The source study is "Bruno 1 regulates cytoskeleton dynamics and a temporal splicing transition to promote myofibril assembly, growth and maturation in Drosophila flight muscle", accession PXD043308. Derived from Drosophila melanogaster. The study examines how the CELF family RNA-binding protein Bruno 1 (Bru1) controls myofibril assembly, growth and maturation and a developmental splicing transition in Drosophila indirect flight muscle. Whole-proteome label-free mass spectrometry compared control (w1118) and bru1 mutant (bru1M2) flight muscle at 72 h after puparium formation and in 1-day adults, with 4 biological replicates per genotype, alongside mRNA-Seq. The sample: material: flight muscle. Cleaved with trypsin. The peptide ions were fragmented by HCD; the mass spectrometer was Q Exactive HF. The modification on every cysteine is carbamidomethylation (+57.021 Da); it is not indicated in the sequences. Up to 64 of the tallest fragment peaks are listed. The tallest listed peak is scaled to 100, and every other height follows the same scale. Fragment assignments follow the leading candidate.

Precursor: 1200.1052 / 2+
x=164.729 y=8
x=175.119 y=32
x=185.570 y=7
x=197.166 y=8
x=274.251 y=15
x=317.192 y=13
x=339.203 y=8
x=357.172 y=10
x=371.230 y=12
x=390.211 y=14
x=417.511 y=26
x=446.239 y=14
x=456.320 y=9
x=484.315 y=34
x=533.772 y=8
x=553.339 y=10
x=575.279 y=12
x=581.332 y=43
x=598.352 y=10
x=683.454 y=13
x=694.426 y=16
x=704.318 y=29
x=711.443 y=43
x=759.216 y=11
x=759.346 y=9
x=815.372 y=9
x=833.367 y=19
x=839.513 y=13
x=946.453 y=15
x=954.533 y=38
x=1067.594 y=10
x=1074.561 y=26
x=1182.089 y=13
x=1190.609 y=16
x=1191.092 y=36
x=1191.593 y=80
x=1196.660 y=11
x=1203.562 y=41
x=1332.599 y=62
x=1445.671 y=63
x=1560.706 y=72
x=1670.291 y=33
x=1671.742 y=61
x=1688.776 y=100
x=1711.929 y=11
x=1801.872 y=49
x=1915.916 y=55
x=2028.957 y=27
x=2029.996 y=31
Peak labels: {"175.119": "y1 +R", "317.192": "y3 +AA", "446.239": "y4 +E", "575.279": "y5 +E", "704.318": "y6 +E", "833.367": "y7 +E", "946.453": "y8 +L", "1203.562": "y10 +EQ", "1332.599": "y11 +E", "1445.671": "y12 +L", "1560.706": "y13 +D", "1688.776": "y14 +Q", "1801.872": "y15 +I", "1915.916": "y16 +N", "2028.957": "y17 +L", "371.230": "b3 +KLE", "484.315": "b4 +L", "598.352": "b5 +N", "711.443": "b6 +I", "839.513": "b7 +Q", "954.533": "b8 +D", "1067.594": "b9 +L", "1196.660": "b10 +E", "1671.742": "y14-NH3", "581.332": "b5-NH3", "694.426": "b6-NH3", "456.320": "a4", "1191.092": "prec-H2O^2", "1191.593": "prec-NH3^2"}
First choice: KLELNIQDLEEQLEEEEAAR
Confidence in the match: 99%
Elemental formula: C101H167N27O40
Monoisotopic mass: 2398.1864 Da
Stretches of unproven order: K1-E3, E11-Q12